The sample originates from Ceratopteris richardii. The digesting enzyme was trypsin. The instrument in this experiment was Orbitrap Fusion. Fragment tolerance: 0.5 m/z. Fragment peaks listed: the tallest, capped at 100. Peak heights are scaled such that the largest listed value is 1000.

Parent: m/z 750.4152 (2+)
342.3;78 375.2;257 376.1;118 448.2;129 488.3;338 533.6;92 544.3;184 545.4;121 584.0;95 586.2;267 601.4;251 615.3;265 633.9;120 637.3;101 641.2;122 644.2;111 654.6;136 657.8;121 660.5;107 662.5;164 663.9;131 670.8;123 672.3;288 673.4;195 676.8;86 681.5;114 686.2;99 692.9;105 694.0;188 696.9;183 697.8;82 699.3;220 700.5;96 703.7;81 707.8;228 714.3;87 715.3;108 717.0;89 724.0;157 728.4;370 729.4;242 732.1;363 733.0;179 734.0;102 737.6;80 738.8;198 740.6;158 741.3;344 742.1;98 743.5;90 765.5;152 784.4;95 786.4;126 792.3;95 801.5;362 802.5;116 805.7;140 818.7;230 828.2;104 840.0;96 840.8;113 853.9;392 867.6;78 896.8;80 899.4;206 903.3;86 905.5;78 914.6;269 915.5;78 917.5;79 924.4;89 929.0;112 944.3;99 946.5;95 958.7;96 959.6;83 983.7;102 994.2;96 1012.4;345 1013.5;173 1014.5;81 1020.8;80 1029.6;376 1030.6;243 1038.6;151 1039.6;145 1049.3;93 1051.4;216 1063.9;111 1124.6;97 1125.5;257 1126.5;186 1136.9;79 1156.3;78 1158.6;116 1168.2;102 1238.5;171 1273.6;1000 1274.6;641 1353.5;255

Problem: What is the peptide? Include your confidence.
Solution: LLDEDLEALLLDK
Probability: 99%

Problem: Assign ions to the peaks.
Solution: 342.3 [b3], 375.2 [y3], 488.3 [y4], 586.2 [b5], 601.4 [y5], 637.3 [y11(2+)], 672.3 [y6], 694.0 [y12(2+)], 699.3 [b6], 700.5 [b6 M+1], 741.3 [prec-18(2+)], 784.4 [y7-17], 801.5 [y7], 802.5 [y7 M+1], 899.4 [b8], 914.6 [y8], 915.5 [y8 M+1], 1012.4 [b9], 1013.5 [b9 M+1], 1029.6 [y9], 1030.6 [y9 M+1], 1158.6 [y10], 1273.6 [y11], 1274.6 [y11 M+1]

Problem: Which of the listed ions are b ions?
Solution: b3, b5, b6, b8 and b9.

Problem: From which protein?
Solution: 2-isopropylmalate synthase (KP509_03G094500, A0A8T2V5S8), residues 462 to 474.